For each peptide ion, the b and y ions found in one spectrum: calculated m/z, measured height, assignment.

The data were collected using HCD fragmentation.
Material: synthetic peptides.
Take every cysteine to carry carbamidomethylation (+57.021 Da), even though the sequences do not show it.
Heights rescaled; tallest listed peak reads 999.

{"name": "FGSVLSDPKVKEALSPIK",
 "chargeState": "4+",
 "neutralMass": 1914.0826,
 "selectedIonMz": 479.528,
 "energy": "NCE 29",
 "peakList": [[147.113, 210, "y1"], [205.097, 220, "b2"], [260.197, 90, "y2"], [292.129, 80, "b3"], [357.250, 110, "y3"], [391.198, 50, "b4"], [403.924, 999, "y11^3"], [442.266, 30, "y12^3"], [443.274, 30, "y8^2"], [444.282, 120, "y4"], [471.277, 60, "y13^3"], [492.808, 40, "y9^2"], [504.282, 30, "b5"], [508.971, 220, "y14^3"], [541.994, 90, "y15^3"], [556.856, 70, "y10^2"], [557.366, 70, "y5"], [571.005, 120, "y16^3"], [579.830, 20, "b11^2"], [590.012, 270, "y17^3"], [605.382, 569, "y11^2"], [628.403, 50, "y6"], [662.895, 90, "y12^2"], [706.411, 480, "y13^2"], [757.445, 40, "y7"], [762.953, 549, "y14^2"], [812.488, 70, "y15^2"], [885.540, 20, "y8"]]}

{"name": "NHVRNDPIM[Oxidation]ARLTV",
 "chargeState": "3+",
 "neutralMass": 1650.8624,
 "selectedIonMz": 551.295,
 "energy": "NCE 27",
 "peakList": [[118.086, 94, "y1"], [252.109, 219, "b2"], [368.678, 999, "b6^2"], [417.204, 187, "b7^2"], [458.768, 125, "y8^2"], [473.746, 125, "b8^2"], [547.264, 31, "b9^2"], [559.356, 62, "y5"], [651.353, 125, "y11^2"], [700.888, 375, "y12^2"], [706.392, 281, "y6"], [717.375, 62, "b12^2"], [736.349, 62, "b6"], [767.899, 62, "b13^2"], [916.528, 500, "y8"]]}

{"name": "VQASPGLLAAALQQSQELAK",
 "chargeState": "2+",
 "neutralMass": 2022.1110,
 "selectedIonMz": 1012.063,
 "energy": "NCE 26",
 "peakList": [[147.113, 40, "y1"], [218.150, 81, "y2"], [228.134, 257, "b2"], [299.171, 162, "b3"], [331.234, 67, "y3"], [386.203, 297, "b4"], [460.277, 67, "y4"], [483.256, 13, "b5"], [588.335, 54, "y5"], [653.362, 175, "b7"], [675.367, 122, "y6"], [766.446, 230, "b8"], [803.426, 149, "y7"], [819.465, 999, "y16^2"], [837.483, 175, "b9"], [862.981, 230, "y17^2"], [898.499, 122, "y18^2"], [908.520, 149, "b10"], [931.484, 257, "y8"], [962.529, 40, "y19^2"], [979.557, 122, "b11"], [1044.568, 257, "y9"], [1092.641, 81, "b12"], [1115.605, 310, "y10"], [1186.643, 364, "y11"], [1220.700, 40, "b13"], [1257.680, 446, "y12"], [1348.758, 27, "b14"], [1370.764, 257, "y13"], [1483.848, 27, "y14"], [1540.869, 40, "y15"], [1637.922, 324, "y16"], [1724.954, 40, "y17"], [1795.991, 40, "y18"]]}

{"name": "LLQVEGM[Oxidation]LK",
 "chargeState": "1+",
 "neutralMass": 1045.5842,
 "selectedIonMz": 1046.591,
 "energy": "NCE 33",
 "peakList": [[147.113, 100, "y1"], [227.175, 170, "b2"], [260.197, 180, "y2"], [355.234, 999, "b3"], [407.232, 180, "y3"], [454.302, 200, "b4"], [464.254, 669, "y4"], [583.345, 120, "b5"], [593.296, 539, "y5"], [640.366, 170, "b6"], [692.365, 300, "y6"], [787.402, 150, "b7"], [820.423, 110, "y7"], [900.486, 70, "b8"], [933.507, 60, "y8"]]}

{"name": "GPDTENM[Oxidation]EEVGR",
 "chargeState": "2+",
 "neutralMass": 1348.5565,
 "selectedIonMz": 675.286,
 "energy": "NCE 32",
 "peakList": [[155.081, 599, "b2"], [175.119, 160, "y1"], [232.140, 979, "y2"], [270.108, 999, "b3"], [331.209, 589, "y3"], [368.668, 10, "y6^2"], [371.156, 310, "b4"], [425.690, 40, "y7^2"], [460.251, 450, "y4"], [500.199, 140, "b5"], [540.735, 60, "y9^2"], [589.294, 589, "y5"], [614.242, 40, "b6"], [646.775, 300, "y11^2"], [736.329, 380, "y6"], [761.277, 20, "b7"], [850.372, 939, "y7"], [979.415, 519, "y8"], [1019.362, 40, "b9"], [1080.463, 450, "y9"], [1118.431, 20, "b10"], [1195.490, 370, "y10"]]}

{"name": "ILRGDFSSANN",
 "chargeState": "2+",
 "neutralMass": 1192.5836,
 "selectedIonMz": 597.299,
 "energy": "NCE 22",
 "peakList": [[133.061, 333, "y1"], [227.175, 55, "b2"], [247.104, 500, "y2"], [318.141, 111, "y3"], [383.277, 55, "b3"], [405.173, 83, "y4"], [438.732, 83, "b8^2"], [474.251, 139, "b9^2"], [492.205, 83, "y5"], [531.272, 527, "b10^2"], [555.325, 83, "b5"], [702.393, 222, "b6"], [789.425, 389, "b7"], [876.457, 416, "b8"], [947.495, 999, "b9"], [967.423, 55, "y9"], [1061.537, 444, "b10"]]}